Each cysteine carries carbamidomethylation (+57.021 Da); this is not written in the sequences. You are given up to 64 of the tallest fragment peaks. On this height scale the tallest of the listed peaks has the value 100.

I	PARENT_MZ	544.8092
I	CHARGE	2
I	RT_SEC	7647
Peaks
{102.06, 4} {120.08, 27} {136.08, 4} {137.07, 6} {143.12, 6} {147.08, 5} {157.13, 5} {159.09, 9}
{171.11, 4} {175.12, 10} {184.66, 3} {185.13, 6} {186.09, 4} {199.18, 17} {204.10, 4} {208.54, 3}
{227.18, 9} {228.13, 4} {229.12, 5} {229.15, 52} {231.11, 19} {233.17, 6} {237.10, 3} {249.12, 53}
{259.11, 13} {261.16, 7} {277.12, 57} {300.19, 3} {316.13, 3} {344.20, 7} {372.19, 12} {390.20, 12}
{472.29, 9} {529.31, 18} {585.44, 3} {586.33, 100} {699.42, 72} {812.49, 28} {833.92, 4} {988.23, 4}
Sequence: EFILGGPTVR - confident, 99%
Modified residues: none | Formula: C50H81N13O14 | Calculated mass: 1087.6026 Da | Bond coverage: 6 of 9 | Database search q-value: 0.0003 | Species: Physcomitrium patens | Observed mass: 1087.604 Da | Order not fixed by the main ion series: E1-F2, P7-V9
Ion assignments: 102.06 [a1], 120.08 [immonium F], 143.12 [int. LG-CO], 171.11 [int. LG], 175.12 [y1], 199.18 [int. IL-CO], 227.18 [int. IL], 228.13 [int. LGG], 233.17 [int. FI-CO], 249.12 [a2], 259.11 [b2-H2O], 261.16 [int. FI], 277.12 [b2], 372.19 [b3-H2O], 390.20 [b3], 472.29 [y4], 529.31 [y5], 586.33 [y6], 699.42 [y7], 812.49 [y8]

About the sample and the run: The sample was obtained from Physcomitrium patens. Sample conditions: material: protonema; treatment: high light; time: 1 h; mixed genotypes: wild type background (plastid roGFP2 sensor line) and gr1 knockout. Digestion: trypsin. Spectra were acquired by HCD fragmentation; the instrument was Q Exactive.